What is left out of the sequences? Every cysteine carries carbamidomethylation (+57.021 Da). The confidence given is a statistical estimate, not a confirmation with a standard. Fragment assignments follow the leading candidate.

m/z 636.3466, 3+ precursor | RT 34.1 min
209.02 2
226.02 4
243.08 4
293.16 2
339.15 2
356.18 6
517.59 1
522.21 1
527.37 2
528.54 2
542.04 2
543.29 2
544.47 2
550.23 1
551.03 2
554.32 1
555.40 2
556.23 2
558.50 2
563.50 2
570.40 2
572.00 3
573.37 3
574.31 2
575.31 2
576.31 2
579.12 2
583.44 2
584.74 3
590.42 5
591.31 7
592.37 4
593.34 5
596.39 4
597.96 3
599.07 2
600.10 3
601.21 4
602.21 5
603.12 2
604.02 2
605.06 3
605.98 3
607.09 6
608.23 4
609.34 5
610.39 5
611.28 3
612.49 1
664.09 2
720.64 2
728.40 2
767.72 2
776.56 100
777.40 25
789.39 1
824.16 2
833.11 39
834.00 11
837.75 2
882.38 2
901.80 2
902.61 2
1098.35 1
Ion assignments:
558.50 y9++
607.09 y10++
664.09 y11++
776.56 y13++
833.11 y14++
243.08 b2
356.18 b3
226.02 b2-NH3
Top candidate: NQLPQNPHNTIYAIKR [0.90]
Modifications: none | Chemical formula: C84H135N27O24 | Theoretical neutral mass: 1906.0173 Da | Precursor error: +0.3 ppm | Matched intensity: 49% | Cleavages seen: 5 of 15 | Protein: Glucose-regulated protein 78 (TCDM_08367, V5BCB8) | Organism: Trypanosoma cruzi | Measured neutral mass: 1906.018 Da

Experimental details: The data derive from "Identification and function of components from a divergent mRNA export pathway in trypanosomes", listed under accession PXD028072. The sample comes from Trypanosoma cruzi Dm28c. Conditions of this sample: strain: Dm28c; treatment: pull-down bait TcSub2. enzyme=trypsin. Which instrument? LTQ Orbitrap XL ETD. MS2 resolution: low (0.5 m/z tolerance).